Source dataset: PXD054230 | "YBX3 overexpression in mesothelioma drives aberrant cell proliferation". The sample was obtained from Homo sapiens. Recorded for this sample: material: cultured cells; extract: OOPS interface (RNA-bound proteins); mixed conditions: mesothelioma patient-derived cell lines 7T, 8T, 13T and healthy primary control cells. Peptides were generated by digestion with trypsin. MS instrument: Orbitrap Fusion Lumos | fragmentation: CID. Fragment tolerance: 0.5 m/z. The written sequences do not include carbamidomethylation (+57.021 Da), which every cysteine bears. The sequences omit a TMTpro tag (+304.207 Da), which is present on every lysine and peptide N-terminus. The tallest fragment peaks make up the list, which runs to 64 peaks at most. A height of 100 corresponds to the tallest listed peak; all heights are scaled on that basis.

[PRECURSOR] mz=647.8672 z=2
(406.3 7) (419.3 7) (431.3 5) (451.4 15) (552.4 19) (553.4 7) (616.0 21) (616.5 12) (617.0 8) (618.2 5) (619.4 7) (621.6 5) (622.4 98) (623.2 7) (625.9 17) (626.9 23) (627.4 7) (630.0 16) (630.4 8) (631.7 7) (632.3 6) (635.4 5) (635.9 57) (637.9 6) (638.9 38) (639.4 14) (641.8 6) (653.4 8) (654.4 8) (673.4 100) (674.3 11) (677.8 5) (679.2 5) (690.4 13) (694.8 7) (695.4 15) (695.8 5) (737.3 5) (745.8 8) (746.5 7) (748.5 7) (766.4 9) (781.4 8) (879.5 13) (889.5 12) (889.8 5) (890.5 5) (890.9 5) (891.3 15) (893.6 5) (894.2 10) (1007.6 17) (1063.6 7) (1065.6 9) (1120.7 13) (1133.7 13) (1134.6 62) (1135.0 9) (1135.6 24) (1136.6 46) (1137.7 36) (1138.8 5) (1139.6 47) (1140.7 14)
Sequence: TTDGSLQIR, probability 99%
Modified residues: only the fixed ones; Molecular formula: C48[13C]7H96N14[15N]2O19; Calculated monoisotopic mass: 1293.7213 Da; Bond coverage: 7 of 8; Protein: Fragile X messenger ribonucleoprotein 1 (FMR1, Q06787); Location: 573-581; Neutral mass: 1293.720 Da; Residues the ladder does not order: T2-D3
Fragment assignments: b1 = 406.3 | y5 = 616.5 | b3 = 622.4 | precursor-H2O 2+ = 638.9 | y6 = 673.4 | y6 iso1 = 674.3 | b5-H2O = 748.5 | b5 = 766.4 | b6 = 879.5 | y8 = 889.5 | b7 = 1007.6 | b8 = 1120.7